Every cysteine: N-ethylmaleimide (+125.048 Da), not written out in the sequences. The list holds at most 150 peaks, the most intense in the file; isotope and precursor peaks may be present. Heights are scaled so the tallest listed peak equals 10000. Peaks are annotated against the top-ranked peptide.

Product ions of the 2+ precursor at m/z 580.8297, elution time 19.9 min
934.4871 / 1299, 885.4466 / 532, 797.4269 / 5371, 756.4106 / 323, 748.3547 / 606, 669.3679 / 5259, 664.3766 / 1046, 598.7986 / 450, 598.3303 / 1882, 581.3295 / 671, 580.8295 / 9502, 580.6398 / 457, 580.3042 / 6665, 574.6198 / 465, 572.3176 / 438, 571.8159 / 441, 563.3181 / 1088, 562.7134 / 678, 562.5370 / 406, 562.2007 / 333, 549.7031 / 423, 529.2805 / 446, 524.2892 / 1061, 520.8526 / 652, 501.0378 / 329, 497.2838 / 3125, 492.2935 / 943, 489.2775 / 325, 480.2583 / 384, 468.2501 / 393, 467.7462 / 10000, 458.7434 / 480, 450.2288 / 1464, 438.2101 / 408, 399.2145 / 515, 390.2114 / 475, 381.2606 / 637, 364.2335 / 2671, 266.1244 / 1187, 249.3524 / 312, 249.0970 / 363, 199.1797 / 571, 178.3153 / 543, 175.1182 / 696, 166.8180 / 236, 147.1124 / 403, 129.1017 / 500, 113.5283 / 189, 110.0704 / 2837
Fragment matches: 175.1182: y1 | 497.2838: y4 | 598.3303: y5 | 669.3679: y6 | 797.4269: y7 | 399.2145: y7^2 | 934.4871: y8 | 467.7462: y8^2 | 524.2892: y9^2 | 364.2335: b3 | 492.2935: b4 | 664.3766: b6 | 480.2583: y4-NH3 | 390.2114: y7-H2O^2 | 458.7434: y8-H2O^2 | 199.1797: a2 | 580.8295: precursor^2 | 266.1244: internal HQ | 438.2101: internal HQAT | 110.0704: immonium H | 468.2501: y8^2 13C | 581.3295: precursor^2 13C
Ranking:
1. LLHQATPPQR, 0.99
Chemical formula: C51H85N17O14 | Calculated monoisotopic mass: 1159.6462 Da | Mass error: -1.2 ppm | Cleavages seen: 7 of 9 | Precursor neutral mass: 1159.645 Da | Residues the ladder does not order: P7-Q9

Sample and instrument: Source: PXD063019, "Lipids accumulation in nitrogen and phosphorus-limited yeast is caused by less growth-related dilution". The study covers Yarrowia lipolytica and Rhodotorula toruloides. Sample details: strain: IFO0880; material: cells; method: label-free data-dependent acquisition, Orbitrap Fusion Lumos. The proteins underwent trypsin digestion. Fragment ions were generated by HCD.